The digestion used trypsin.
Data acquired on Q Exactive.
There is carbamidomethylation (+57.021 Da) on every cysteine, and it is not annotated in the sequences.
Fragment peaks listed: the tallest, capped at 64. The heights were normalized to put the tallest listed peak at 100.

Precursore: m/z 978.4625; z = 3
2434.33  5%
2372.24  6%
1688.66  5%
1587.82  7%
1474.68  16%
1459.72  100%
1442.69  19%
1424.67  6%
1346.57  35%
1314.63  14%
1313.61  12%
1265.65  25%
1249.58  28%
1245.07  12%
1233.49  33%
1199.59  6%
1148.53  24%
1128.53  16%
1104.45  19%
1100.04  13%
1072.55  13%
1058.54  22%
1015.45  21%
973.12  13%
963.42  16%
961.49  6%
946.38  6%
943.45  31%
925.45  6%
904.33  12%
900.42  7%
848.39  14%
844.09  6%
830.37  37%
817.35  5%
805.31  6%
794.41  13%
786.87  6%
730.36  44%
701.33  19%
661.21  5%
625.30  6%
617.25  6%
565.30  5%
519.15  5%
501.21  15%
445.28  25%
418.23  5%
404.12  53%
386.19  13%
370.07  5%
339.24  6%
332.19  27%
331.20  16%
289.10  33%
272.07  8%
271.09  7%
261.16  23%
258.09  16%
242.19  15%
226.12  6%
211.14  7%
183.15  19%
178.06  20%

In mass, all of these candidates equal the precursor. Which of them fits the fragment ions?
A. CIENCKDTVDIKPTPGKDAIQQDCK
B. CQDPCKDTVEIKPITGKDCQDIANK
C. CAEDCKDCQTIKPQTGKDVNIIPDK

Which one? B, CQDPCKDTVEIKPITGKDCQDIANK.

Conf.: 99%
Fragment annotation: 183.15 [int. PI-28] | 211.14 [int. PI] | 242.19 [int. IK] | 258.09 [int. PC] | 261.16 [y2] | 271.09 [b2-18] | 272.07 [b2-17] | 289.10 [b2] | 332.19 [y3] | 339.24 [int. IKP] | 386.19 [int. PCK] | 404.12 [b3] | 445.28 [y4] | 501.21 [int. DPCK] | 519.15 [int. DCQD] | 617.25 [b10^2] | 625.30 [y11^2] | 661.21 [b5] | 701.33 [int. PCKDTV] | 730.36 [y13^2] | 794.41 [y14^2] | 830.37 [y7-18] | 844.09 [y22^3] | 848.39 [y7] | 904.33 [b7] | 946.38 [y8-17] | 963.42 [y8] | 1104.45 [b9] | 1148.53 [y10] | 1233.49 [b10] | 1245.07 [b21^2] | 1249.58 [y11] | 1265.65 [y22^2] | 1314.63 [y23-17^2] | 1346.57 [b11] | 1442.69 [y13-17] | 1459.72 [y13] | 1474.68 [b12] | 1587.82 [y14]